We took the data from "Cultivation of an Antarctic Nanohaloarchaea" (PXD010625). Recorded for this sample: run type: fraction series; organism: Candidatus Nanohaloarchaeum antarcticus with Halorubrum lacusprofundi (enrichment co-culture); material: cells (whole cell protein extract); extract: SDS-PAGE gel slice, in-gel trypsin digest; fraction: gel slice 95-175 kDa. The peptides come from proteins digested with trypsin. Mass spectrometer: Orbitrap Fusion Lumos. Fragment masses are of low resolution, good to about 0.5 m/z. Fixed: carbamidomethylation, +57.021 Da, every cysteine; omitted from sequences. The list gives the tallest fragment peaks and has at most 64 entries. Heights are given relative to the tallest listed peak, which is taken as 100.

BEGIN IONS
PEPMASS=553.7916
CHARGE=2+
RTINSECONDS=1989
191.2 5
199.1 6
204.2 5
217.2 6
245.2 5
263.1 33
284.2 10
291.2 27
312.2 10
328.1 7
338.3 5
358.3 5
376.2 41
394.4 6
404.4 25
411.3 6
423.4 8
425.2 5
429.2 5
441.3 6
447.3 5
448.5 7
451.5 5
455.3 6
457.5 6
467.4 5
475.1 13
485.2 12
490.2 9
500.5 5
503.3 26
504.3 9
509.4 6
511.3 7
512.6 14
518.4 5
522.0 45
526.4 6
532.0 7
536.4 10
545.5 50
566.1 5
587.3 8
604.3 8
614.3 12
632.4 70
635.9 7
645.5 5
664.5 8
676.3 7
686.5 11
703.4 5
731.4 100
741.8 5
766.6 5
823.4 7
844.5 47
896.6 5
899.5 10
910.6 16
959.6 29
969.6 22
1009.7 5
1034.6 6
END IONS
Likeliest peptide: M[Oxidation]DLVEVISGK (almost certain)
Elemental formula: C47H83N11O17S; Mass error: -0.2 ppm; Share of listed intensity explained: 53%; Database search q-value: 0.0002; Neutral mass: 1105.569 Da
Annotated peaks: 204.2: y2 +GK, 291.2: y3 +S, 404.4: y4 +I, 503.3: y5 +V, 632.4: y6 +E, 731.4: y7 +V, 844.5: y8 +L, 959.6: y9 +D, 263.1: b2 +M[Oxidation]D, 376.2: b3 +L, 475.1: b4 +V, 604.3: b5 +E, 703.4: b6 +V, 485.2: y5-H2O, 614.3: y6-H2O, 245.2: b2-H2O, 447.3: a4, 504.3: y5 M+1